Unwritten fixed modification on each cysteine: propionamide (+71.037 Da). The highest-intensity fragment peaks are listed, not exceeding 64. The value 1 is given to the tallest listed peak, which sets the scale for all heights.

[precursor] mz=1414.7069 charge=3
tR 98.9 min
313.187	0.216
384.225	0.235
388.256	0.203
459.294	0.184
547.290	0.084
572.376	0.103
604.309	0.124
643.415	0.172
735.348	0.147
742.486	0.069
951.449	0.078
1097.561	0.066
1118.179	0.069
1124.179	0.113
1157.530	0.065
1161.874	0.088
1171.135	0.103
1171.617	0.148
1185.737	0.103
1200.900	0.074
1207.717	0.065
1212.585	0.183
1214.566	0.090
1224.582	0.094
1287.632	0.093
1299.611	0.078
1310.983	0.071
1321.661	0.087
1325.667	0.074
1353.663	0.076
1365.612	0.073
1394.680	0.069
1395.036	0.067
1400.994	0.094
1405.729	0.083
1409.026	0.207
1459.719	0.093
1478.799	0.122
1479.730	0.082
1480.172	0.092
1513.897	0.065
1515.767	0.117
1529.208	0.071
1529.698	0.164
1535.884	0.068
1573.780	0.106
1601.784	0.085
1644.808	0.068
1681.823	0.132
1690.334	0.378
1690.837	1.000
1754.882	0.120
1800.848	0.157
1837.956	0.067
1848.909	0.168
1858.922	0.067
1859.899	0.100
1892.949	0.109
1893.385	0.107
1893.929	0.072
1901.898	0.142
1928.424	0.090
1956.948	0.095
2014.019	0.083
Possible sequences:
1. AIQAYGMKPHDIFEANDLFENGNMTQVQTTLVALAGLAK with a sodium ion in place of a proton (+21.982 Da); the site is not settled - 90%
Observed mass: 4241.099 Da
Ions assigned:
313.187	b3+
384.225	b4+
388.256	y4+
459.294	y5+
547.290	b5+
572.376	y6+
604.309	b6+
643.415	y7+
735.348	b7+
742.486	y8+
951.449	b17++
1097.561	b10+
1212.585	b11+
1325.667	b12+
1409.026	prec-NH3+++
1513.897	y15+
1515.767	y28++
1529.208	b27++
1529.698	b27++ isotope
1573.780	a14+
1601.784	b14+
1681.823	y31-NH3++
1690.334	y31++
1690.837	y31++ isotope
1901.898	b17+
1956.948	y36-NH3++

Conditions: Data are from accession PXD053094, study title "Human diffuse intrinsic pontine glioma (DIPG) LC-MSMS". Organism of origin: Homo sapiens. The sample: material: anti-Flag immunoprecipitate from whole-cell lysate; extract: Flag affinity pull-down, SDS-PAGE gel bands. The sample was digested using trypsin. Precursors were fragmented using HCD; instrument: Q Exactive HF.